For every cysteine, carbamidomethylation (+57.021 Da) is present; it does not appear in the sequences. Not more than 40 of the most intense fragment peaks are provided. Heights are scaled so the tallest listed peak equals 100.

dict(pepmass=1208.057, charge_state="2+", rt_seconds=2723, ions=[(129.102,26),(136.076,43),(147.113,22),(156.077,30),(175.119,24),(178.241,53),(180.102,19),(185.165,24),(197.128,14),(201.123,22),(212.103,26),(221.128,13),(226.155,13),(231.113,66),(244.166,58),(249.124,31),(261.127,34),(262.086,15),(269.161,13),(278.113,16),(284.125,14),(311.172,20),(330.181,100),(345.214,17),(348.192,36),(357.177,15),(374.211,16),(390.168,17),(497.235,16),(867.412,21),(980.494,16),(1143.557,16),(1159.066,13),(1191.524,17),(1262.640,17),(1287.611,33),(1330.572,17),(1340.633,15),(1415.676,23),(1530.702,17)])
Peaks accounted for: y1 147.113, y2 244.166, y3 345.214, y7 867.412, y8 980.494, y9 1143.557, y11 1287.611, y13 1415.676, y14 1530.702, b2 249.124, b3 348.192, y1-H2O 129.102, y2-H2O 226.155, y12-H2O 1340.633, b2-H2O 231.113, b3-H2O 330.181, a2 221.128, internal TV 201.123, internal NM[Oxidation] 262.086, internal YN 278.113, Imm-Y 136.076
Assignment: FTVIYNM[Oxidation]DGAGSYLYEETTPK
Reliability: 0.99
Theoretical neutral mass: 2414.0988 Da
Stretches of unproven order: F1-T2, I4-M7, G9-A10, G11-S12, Y15-T18

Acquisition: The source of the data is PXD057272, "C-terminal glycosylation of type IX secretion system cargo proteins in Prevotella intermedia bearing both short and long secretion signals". The sample derives from Prevotella intermedia ATCC 25611 = DSM 20706. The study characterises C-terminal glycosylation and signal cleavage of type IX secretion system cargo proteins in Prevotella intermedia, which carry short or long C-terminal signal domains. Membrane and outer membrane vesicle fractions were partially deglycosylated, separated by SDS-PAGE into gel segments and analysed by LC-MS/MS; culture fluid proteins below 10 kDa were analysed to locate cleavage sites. Conditions of this sample: strain: ATCC 25611; medium: brain-heart infusion and tryptic soy broth with hemin, vitamin K and cysteine; time: 24 h growth. The digest was prepared with trypsin. Which instrument? Orbitrap Fusion Lumos.